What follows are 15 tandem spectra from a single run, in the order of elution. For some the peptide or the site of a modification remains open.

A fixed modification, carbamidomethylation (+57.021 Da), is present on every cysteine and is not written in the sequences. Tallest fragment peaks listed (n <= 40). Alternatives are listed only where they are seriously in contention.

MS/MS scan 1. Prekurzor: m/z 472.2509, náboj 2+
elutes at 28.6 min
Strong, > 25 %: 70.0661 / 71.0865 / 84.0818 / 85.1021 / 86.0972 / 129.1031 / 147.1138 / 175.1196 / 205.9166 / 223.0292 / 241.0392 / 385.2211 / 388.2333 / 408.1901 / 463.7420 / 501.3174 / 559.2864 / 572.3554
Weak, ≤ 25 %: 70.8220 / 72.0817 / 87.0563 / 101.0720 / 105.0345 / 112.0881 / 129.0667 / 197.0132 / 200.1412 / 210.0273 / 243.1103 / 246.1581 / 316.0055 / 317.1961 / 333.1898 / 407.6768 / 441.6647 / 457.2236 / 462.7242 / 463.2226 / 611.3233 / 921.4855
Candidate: RIDPETGR
How sure: 80%
Labelled peaks:
mz,ion
175.12,y1 +R
333.19,y3 +TG
559.29,y5 +PE
385.22,b3 +RID
611.32,b5 +PE
463.74,parent-NH3²⁺
70.07,Imm-P
86.10,Imm-L/I
112.09,Imm-R-NH3
Looks chimeric with: GANQALAAAR (2+, m/z 471.76): b2 129.07, b3 243.11, y2 246.16, y3 317.20, y4 388.23, y5 501.32, y6 572.36

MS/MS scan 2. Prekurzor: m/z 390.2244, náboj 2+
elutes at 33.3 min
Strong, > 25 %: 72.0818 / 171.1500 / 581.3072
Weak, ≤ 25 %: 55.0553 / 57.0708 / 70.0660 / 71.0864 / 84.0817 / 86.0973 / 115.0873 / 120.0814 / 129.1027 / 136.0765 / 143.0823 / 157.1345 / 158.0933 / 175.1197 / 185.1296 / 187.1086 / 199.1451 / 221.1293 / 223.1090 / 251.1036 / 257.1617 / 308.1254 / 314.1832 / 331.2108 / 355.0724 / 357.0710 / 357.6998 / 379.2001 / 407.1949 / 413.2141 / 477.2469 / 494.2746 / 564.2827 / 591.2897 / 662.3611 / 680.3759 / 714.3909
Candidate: VVSYGVR
How sure: 99%
Modifications: none
Molecular formula: C35H58N10O10
Precursor mass error: +0.7 ppm
Labelled peaks:
mz,ion
175.12,y1 +R
331.21,y3 +GV
494.27,y4 +Y
581.31,y5 +S
680.38,y6 +V
199.15,b2 +VV
158.09,y1-NH3
257.16,y2-NH3
314.18,y3-NH3
477.25,y4-NH3
564.28,y5-NH3
662.36,y6-H2O
171.15,a2
187.11,VS internal
223.11,SY-CO internal
251.10,SY internal
308.13,SYG internal
407.19,VSYG internal
72.08,Imm-V
136.08,Imm-Y

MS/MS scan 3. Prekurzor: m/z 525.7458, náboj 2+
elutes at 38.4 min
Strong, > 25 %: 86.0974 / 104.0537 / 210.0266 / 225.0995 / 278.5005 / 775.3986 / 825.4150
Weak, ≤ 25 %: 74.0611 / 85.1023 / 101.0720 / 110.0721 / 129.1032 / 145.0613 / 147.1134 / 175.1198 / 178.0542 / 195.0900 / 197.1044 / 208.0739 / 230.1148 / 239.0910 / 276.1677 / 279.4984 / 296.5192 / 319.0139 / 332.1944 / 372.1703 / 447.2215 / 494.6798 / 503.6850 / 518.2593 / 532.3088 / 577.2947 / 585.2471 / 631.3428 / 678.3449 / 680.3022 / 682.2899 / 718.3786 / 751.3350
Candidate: SGMGSLADGQK
How sure: 99%
Modifications: none
Molecular formula: C41H71N13O17S
Precursor mass error: -3.9 ppm
Labelled peaks:
mz,ion
147.11,y1 +K
332.19,y3 +GQ
447.22,y4 +D
518.26,y5 +A
631.34,y6 +L
718.38,y7 +S
775.40,y8 +G
145.06,b2 +SG
129.10,y1-H2O
86.10,Imm-L/I
101.07,Imm-Q
104.05,Imm-M

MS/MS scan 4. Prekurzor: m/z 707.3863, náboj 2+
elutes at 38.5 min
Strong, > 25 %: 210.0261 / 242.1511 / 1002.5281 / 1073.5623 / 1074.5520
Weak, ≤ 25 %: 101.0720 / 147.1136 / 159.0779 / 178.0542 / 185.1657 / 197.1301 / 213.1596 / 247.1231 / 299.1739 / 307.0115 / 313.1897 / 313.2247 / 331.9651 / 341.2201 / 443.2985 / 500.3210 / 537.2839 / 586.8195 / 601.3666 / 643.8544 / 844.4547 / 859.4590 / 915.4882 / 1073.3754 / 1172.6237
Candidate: GALVASAQDTGPAKK
How sure: 99%
Modifications: none
Molecular formula: C60H104N18O21
Precursor mass error: -3.0 ppm
Labelled peaks:
mz,ion
147.11,y1 +K
443.30,y4 +PAK
500.32,y5 +G
601.37,y6 +T
844.45,y8 +QD
915.49,y9 +A
1002.53,y10 +S
1073.56,y11 +A
537.28,y11²⁺
1172.62,y12 +V
586.82,y12²⁺
242.15,b3 +GAL
341.22,b4 +V
101.07,a2
313.22,a4
159.08,AS internal
185.17,LV-CO internal
213.16,LV internal

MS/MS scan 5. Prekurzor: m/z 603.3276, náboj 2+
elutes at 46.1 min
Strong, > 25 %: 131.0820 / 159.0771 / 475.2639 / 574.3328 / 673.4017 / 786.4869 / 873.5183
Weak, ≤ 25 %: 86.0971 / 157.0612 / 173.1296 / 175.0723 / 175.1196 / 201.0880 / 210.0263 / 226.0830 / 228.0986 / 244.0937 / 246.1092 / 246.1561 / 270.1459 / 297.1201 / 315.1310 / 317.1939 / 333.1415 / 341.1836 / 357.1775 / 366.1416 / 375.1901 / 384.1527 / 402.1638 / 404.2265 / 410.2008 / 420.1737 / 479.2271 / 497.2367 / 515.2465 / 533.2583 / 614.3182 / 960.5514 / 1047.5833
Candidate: SASSSIVVASAAR
How sure: 99%
Modifications: none
Molecular formula: C49H88N16O19
Precursor mass error: -0.4 ppm
Labelled peaks:
mz,ion
175.12,y1 +R
246.16,y2 +A
317.19,y3 +A
404.23,y4 +S
475.26,y5 +A
574.33,y6 +V
673.40,y7 +V
786.49,y8 +I
873.52,y9 +S
960.55,y10 +S
1047.58,y11 +S
159.08,b2 +SA
246.11,b3 +S
333.14,b4 +S
420.17,b5 +S
533.26,b6 +I
228.10,b3-H2O
315.13,b4-H2O
402.16,b5-H2O
515.25,b6-H2O
614.32,b7-H2O
131.08,a2
157.06,SS-H2O internal
175.07,SS internal
375.19,SSSI internal
86.10,Imm-L/I

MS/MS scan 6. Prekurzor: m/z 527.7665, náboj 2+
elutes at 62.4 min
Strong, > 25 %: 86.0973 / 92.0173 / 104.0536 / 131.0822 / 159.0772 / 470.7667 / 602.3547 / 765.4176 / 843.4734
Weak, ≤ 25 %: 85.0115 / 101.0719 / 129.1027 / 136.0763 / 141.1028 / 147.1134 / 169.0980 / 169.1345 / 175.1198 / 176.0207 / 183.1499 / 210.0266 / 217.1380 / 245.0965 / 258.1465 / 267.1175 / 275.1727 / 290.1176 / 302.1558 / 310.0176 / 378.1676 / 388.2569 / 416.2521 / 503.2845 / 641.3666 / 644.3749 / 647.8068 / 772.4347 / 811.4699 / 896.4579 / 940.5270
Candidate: SAMYVDLQK
How sure: 99%
Modifications: none
Molecular formula: C46H75N11O15S
Precursor mass error: +1.9 ppm
Labelled peaks:
mz,ion
147.11,y1 +K
275.17,y2 +Q
388.26,y3 +L
503.28,y4 +D
602.35,y5 +V
765.42,y6 +Y
896.46,y7 +M
159.08,b2 +SA
290.12,b3 +M
129.10,y1-H2O
258.15,y2-NH3
131.08,a2
378.17,YVD internal
86.10,Imm-L/I
101.07,Imm-Q
104.05,Imm-M
136.08,Imm-Y

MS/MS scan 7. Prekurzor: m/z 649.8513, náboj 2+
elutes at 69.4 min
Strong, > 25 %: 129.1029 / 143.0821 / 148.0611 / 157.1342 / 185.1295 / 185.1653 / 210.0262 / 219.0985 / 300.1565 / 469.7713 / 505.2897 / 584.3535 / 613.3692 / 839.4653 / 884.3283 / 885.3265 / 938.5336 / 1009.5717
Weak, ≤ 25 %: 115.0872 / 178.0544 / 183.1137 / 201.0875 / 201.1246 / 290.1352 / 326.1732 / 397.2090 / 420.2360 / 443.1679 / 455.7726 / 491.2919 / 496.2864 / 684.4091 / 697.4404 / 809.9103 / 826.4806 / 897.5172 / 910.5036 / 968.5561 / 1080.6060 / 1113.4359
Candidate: AGGSVKLPEVAAAE
How sure: 90%
Modifications: none
Molecular formula: C56H95N15O20
Precursor mass error: +0.2 ppm
Labelled peaks:
mz,ion
148.06,y1 +E
219.10,y2 +A
290.14,y3 +A
613.37,b7
839.47,b9 +PE
420.24,b9²⁺
938.53,b10 +V
469.77,b10²⁺
1009.57,b11 +A
505.29,b11²⁺
1080.61,b12 +A
201.09,y2-H2O
496.29,b11-H2O²⁺
115.09,AA-CO internal
143.08,AA internal
300.16,EVA internal
326.17,PEV internal
397.21,PEVA internal

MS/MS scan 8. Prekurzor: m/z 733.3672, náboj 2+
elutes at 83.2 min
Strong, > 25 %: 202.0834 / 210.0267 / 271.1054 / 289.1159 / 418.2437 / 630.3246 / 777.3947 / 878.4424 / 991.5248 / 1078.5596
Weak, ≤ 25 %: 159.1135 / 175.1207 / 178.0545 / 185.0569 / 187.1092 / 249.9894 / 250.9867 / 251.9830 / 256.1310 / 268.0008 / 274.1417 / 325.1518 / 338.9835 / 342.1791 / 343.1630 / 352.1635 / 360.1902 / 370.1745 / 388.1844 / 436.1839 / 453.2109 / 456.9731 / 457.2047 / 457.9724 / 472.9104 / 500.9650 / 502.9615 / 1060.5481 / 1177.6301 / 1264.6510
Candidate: SNSVSLTFPDGSVR
How sure: 99%
Modifications: none
Molecular formula: C62H100N18O23
Precursor mass error: -0.7 ppm
Labelled peaks:
mz,ion
175.12,y1 +R
418.24,y4 +GSV
630.32,y6 +PD
777.39,y7 +F
878.44,y8 +T
991.52,y9 +L
1078.56,y10 +S
1177.63,y11 +V
1264.65,y12 +S
202.08,b2 +SN
289.12,b3 +S
388.18,b4 +V
1060.55,y10-H2O
185.06,b2-NH3
271.11,b3-H2O
370.17,b4-H2O
457.20,b5-H2O
360.19,a4
159.11,SV-CO internal
187.11,SV internal
256.13,SVS-H2O internal
274.14,SVS internal

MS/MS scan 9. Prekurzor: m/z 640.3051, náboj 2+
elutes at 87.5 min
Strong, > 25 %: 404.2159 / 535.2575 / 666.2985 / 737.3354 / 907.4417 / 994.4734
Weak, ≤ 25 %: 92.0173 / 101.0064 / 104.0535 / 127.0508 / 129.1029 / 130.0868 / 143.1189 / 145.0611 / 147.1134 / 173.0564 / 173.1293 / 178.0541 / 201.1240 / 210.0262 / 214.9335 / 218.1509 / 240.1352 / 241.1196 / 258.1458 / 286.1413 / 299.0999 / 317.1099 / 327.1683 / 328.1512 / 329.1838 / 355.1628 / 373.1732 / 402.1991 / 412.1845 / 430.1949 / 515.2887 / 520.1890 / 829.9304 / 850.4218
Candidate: GDLSGIAMMGEAK
How sure: 99%
Modifications: none
Molecular formula: C52H90N14O19S2
Precursor mass error: +0.7 ppm
Labelled peaks:
mz,ion
147.11,y1 +K
218.15,y2 +A
404.22,y4 +GE
535.26,y5 +M
666.30,y6 +M
737.34,y7 +A
850.42,y8 +I
907.44,y9 +G
994.47,y10 +S
173.06,b2 +GD
286.14,b3 +L
373.17,b4 +S
430.19,b5 +G
129.10,y1-H2O
130.09,y1-NH3
201.12,y2-NH3
329.18,y3-H2O
355.16,b4-H2O
412.18,b5-H2O
145.06,a2
258.15,a3
402.20,a5
104.05,Imm-M

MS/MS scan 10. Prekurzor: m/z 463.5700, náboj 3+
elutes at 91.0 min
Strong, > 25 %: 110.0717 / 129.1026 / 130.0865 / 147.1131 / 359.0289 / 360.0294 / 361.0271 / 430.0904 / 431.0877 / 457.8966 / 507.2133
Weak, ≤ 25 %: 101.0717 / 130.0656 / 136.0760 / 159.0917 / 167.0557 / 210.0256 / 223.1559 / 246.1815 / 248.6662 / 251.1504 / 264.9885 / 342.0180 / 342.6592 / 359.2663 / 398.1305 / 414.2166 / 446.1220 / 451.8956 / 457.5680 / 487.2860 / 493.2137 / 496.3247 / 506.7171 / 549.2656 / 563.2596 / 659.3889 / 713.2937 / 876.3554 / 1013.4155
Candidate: QGDDKWYHIVK
How sure: 99%
Modifications: none
Molecular formula: C64H93N17O18
Precursor mass error: -0.2 ppm
Labelled peaks:
mz,ion
147.11,y1 +K
246.18,y2 +V
359.27,y3 +I
496.32,y4 +H
248.67,y4²⁺
659.39,y5 +Y
487.29,y7²⁺ +KW
129.10,y1-H2O
130.09,y1-NH3
398.13,b4-H2O
713.29,b6-NH3
876.36,b7-NH3
1013.42,b8-NH3
506.72,b8-H2O²⁺
507.21,b8-NH3²⁺
563.26,b9-H2O²⁺
101.07,a1
457.57,parent-H2O³⁺
457.90,parent-NH3³⁺
223.16,HI-CO internal
251.15,HI internal
414.22,YHI internal
110.07,Imm-H
136.08,Imm-Y
159.09,Imm-W

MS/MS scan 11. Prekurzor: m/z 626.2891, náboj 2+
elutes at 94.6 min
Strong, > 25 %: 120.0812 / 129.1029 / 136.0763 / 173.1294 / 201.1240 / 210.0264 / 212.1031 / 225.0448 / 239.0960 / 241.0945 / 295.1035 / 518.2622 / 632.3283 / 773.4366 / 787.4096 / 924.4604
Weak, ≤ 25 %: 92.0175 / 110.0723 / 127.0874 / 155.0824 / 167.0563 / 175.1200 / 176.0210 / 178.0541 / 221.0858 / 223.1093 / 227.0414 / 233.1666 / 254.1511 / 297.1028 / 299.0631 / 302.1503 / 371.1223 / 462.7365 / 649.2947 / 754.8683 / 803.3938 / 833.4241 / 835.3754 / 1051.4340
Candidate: SLTDWMANEGK
How sure: 90%
Modifications: none
Molecular formula: C53H82N14O19S
Precursor mass error: +2.8 ppm
Labelled peaks:
mz,ion
518.26,y5
649.29,y6 +M
835.38,y7 +W
1051.43,y9 +TD
201.12,b2 +SL
129.10,y1-H2O
173.13,a2

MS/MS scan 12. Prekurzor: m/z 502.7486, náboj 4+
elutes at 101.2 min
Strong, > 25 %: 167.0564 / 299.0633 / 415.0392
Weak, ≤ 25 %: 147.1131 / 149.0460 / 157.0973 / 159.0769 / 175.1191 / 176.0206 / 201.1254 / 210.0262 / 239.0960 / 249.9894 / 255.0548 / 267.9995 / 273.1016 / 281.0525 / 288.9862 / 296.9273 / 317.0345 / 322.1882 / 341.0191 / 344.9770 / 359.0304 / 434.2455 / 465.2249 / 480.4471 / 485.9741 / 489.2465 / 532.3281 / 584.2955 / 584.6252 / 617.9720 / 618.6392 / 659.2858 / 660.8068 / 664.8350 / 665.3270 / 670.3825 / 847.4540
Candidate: GVTGEVHHVDSGYHVVGMK
How sure: 90%
Modifications: none
Molecular formula: C87H134N26O27S
Precursor mass error: +1.0 ppm
Labelled peaks:
mz,ion
147.11,y1 +K
434.25,y4 +VGM
670.38,y6 +HV
489.25,y9²⁺ +SGY
664.84,y12²⁺ +HVD
584.30,y16³⁺
617.97,y17³⁺ +T
157.10,b2 +GV
660.81,b13-H2O²⁺

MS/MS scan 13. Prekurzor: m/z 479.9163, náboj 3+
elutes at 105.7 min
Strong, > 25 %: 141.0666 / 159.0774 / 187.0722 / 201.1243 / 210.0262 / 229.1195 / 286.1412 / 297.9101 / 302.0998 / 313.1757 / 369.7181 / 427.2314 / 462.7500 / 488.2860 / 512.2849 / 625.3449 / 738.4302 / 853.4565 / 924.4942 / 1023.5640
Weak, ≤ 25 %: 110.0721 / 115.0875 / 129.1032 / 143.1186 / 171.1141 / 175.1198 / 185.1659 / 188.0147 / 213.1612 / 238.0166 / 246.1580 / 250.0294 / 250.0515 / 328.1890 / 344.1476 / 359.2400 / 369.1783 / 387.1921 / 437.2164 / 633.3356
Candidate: ADDIVADLHELAR
How sure: 99%
Modifications: none
Molecular formula: C61H100N18O22
Precursor mass error: +0.8 ppm
Labelled peaks:
mz,ion
175.12,y1 +R
246.16,y2 +A
359.24,y3 +L
488.29,y4 +E
625.34,y5 +H
313.18,y5²⁺
738.43,y6 +L
369.72,y6²⁺
853.46,y7 +D
427.23,y7²⁺
924.49,y8 +A
462.75,y8²⁺
1023.56,y9 +V
512.28,y9²⁺
187.07,b2 +AD
302.10,b3 +D
159.08,a2
143.12,VA-CO internal
171.11,VA internal
185.17,IV-CO internal
201.12,DI-CO internal
213.16,IV internal
229.12,DI internal
286.14,VAD internal
328.19,DIV internal
344.15,DDI internal
437.22,ADLH internal
110.07,Imm-H

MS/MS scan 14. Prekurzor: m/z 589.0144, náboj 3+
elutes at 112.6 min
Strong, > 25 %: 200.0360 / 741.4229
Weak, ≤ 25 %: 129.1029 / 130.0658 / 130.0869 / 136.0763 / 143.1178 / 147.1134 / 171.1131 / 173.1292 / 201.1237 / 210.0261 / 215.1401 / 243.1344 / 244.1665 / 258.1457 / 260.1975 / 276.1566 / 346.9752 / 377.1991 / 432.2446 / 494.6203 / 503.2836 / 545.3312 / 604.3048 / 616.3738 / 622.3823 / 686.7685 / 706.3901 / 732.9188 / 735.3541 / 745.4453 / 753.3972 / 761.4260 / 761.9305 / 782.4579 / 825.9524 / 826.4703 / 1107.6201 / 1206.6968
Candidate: LGIPLREQEILAGVEK
How sure: 99%
Modifications: none
Molecular formula: C79H137N21O24
Precursor mass error: +3.9 ppm
Labelled peaks:
mz,ion
147.11,y1 +K
276.16,y2 +E
432.24,y4 +GV
503.28,y5 +A
616.37,y6 +L
741.42,y13²⁺
494.62,y13³⁺
826.47,y15²⁺ +GI
171.11,b2 +LG
745.45,b14²⁺
129.10,y1-H2O
130.09,y1-NH3
258.15,y2-H2O
130.07,y2-NH3²⁺
732.92,y13-NH3²⁺
143.12,a2
215.14,EI-CO internal
243.13,EI internal
753.40,PLREQE internal

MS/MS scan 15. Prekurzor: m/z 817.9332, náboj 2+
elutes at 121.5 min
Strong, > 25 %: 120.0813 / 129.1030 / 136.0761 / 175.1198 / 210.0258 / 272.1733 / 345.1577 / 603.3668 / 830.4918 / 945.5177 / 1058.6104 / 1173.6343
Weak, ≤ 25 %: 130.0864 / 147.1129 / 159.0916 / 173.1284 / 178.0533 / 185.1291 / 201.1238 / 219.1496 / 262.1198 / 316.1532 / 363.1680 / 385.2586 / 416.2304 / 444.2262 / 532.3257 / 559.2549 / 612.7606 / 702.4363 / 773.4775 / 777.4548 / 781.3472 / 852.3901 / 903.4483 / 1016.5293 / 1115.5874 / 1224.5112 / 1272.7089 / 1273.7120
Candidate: GGFTVDLDGAVAFLPR
How sure: 99%
Modifications: none
Molecular formula: C75H115N19O22
Precursor mass error: +3.3 ppm
Labelled peaks:
mz,ion
175.12,y1 +R
272.17,y2 +P
385.26,y3 +L
532.33,y4 +F
603.37,y5 +A
702.44,y6 +V
773.48,y7 +A
830.49,y8 +G
945.52,y9 +D
1058.61,y10 +L
1173.63,y11 +D
1272.71,y12 +V
262.12,b3 +GGF
363.17,b4 +T
345.16,b4-H2O
444.23,b5-H2O
559.25,b6-H2O
173.13,TV-CO internal
201.12,TV internal
316.15,TVD internal
120.08,Imm-F
1273.71,y12 13C

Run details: The digestion used trypsin. The instrument was Q Exactive.